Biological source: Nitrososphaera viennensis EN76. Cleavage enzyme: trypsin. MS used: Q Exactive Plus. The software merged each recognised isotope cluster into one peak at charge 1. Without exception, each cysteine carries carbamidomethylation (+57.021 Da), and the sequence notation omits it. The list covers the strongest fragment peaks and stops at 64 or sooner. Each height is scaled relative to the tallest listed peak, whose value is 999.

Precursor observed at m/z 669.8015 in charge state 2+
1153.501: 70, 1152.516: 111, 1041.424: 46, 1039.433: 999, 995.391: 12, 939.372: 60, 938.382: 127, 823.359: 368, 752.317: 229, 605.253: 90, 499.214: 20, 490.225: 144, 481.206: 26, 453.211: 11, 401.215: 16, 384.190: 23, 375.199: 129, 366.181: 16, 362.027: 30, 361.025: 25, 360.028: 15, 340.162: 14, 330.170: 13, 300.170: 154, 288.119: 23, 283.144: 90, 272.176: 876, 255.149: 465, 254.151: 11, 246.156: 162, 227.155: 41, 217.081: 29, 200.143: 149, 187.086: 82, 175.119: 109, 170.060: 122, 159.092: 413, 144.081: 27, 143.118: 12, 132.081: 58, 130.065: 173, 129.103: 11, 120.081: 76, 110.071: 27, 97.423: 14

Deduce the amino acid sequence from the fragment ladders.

Given a precursor m/z of 669.8015 and a charge of 2+, the neutral mass equals 1337.588 Da.

Beginning at water plus a proton (19.018), read the y ions from the C-terminus:
y1 175.119: +156.101 = R
y2 246.156: +71.037 = A
y3 375.199: +129.043 = E
y4 490.225: +115.026 = D
y5 605.253: +115.028 = D
y6 752.317: +147.064 = F
y7 823.359: +71.042 = A
y8 938.382: +115.023 = D
y9 1039.433: +101.051 = T
y10 1152.516: +113.083 = L/I
The last y ion falls 186.08 short of MH+, which corresponds to W

From a start of one proton (1.007), the b ions read from the N-terminal end:
b2 300.170: +299.163 = a gap (could be L/I + W, in either order)
b3 401.215: +101.045 = T

So the match is WLTDAFDDEAR, and its mass works out to 1337.589 Da. The ladders do not distinguish L from I.

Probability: 99%
Fragment matches:
ion	m/z
imm. F	120.081
imm. W	159.092
y(1)	175.119
internal TD	217.081
y(2)	246.156
a(2)	272.176
internal TDA	288.119
b(2)	300.170
y(3)	375.199
b(3)	401.215
y(4)	490.225
y(5)	605.253
y(6)	752.317
y(7)	823.359
y(8)	938.382
y(9)	1039.433
y(10)	1152.516